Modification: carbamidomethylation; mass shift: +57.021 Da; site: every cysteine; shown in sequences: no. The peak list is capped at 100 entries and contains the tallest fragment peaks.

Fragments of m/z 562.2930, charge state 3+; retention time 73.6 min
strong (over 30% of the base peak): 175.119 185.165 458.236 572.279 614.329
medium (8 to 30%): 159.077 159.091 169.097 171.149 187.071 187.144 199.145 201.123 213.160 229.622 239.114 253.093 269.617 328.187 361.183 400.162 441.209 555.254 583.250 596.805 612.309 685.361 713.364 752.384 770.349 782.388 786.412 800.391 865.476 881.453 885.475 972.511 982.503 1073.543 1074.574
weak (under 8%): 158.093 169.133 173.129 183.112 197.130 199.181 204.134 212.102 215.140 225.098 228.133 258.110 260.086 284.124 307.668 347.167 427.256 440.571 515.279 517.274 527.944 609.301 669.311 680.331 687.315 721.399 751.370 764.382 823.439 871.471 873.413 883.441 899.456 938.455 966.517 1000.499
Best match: VLFDHTSVTLNPGER
Estimated confidence: high
Formula: C74H117N21O24
Calculated monoisotopic mass: 1683.8580 Da
Mass error: -0.5 ppm
Matched intensity: 74%
Bonds covered: 10 of 14
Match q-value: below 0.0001
Source protein: Probable ATP-binding protein YheS (yheS, Q1LNI9)
Protein's organism: Cupriavidus metallidurans
Order not fixed by the main ion series: V1-L2, F3-H5, G13-E14
Fragment ions: y1-17 at 158.093, int(GE-28) at 159.077, int(VT-28) at 173.129, y1 at 175.119, int(VT-18) at 183.112, a2 at 185.165, int(GE) at 187.071, int(TL-28) at 187.144, int(TL-18) at 197.130, int(VT) at 201.123, int(NP) at 212.102, b2 at 213.160, int(TL) at 215.140, int(DH-28) at 225.098, int(LN) at 228.133, y4^2 at 229.622, int(HT) at 239.114, int(DH) at 253.093, int(PGE) at 284.124, y3 at 361.183, int(FDH) at 400.162, y4-17 at 441.209, y4 at 458.236, y5-17 at 555.254, y5 at 572.279, y11-18^2 at 596.805, b5 at 612.309, b11^2 at 614.329, y6 at 685.361, b6 at 713.364, b7-18 at 782.388, y7 at 786.412, b7 at 800.391, a8 at 871.471, b8-18 at 881.453, y8 at 885.475, b8 at 899.456, y9 at 972.511, b9-18 at 982.503, b9 at 1000.499, y10 at 1073.543

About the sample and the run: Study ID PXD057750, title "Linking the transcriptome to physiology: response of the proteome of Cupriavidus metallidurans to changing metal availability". Sample organism: Cupriavidus metallidurans CH34. The sample: medium: Tris-buffered mineral salt medium with sodium gluconate. The sample was digested using trypsin. Fragment spectra were generated by HCD and measured on Orbitrap Exploris 480.